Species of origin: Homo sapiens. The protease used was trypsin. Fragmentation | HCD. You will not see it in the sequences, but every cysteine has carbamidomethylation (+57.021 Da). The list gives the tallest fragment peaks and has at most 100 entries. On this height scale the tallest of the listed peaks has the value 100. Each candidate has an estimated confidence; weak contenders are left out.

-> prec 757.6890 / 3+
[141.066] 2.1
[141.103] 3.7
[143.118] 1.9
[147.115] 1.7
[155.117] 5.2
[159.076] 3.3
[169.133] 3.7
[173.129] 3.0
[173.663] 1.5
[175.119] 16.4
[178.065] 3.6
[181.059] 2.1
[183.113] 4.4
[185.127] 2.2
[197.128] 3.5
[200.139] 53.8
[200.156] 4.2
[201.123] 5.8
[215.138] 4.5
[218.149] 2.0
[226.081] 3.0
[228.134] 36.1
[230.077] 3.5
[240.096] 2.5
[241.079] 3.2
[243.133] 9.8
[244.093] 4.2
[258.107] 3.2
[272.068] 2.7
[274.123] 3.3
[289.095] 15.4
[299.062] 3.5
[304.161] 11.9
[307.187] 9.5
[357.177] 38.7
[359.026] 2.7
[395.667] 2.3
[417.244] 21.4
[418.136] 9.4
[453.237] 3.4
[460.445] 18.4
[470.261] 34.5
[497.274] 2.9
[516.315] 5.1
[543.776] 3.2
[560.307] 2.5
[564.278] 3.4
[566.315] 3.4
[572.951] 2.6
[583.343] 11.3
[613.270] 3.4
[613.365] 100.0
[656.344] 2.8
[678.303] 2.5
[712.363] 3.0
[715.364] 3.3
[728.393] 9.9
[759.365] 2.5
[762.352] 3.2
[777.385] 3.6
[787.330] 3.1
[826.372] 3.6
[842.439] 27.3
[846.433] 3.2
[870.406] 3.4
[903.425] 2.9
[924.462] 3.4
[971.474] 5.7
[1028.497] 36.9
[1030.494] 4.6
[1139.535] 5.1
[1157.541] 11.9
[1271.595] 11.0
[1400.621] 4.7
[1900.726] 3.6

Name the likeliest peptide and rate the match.
NIELICQENEGENDPVLQ(deam)R
Reliability: secure

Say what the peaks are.
* 169.133 = int(PV-CO)
* 175.119 = y1
* 197.128 = int(PV)
* 200.139 = a2
* 215.138 = int(IE-CO)
* 226.081 = int(EN-H2O)
* 228.134 = b2
* 230.077 = int(ND)
* 240.096 = int(QE-H2O)
* 243.133 = int(IE)
* 244.093 = int(EN)
* 258.107 = int(QE)
* 274.123 = int(IC)
* 289.095 = int(CQ)
* 304.161 = y2
* 307.187 = y5^2
* 357.177 = b3
* 417.244 = y3
* 418.136 = int(CQE)
* 453.237 = b4-NH3
* 470.261 = b4
* 516.315 = y4
* 566.315 = b5-NH3
* 583.343 = b5
* 613.365 = y5
* 728.393 = y6
* 842.439 = y7
* 971.474 = y8
* 1028.497 = y9
* 1139.535 = y10-H2O
* 1157.541 = y10
* 1271.595 = y11
* 1400.621 = y12

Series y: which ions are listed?
y1, y2, y3, y4, y5, y6, y7, y8, y9, y10, y11 and y12.

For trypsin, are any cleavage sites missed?
There are none.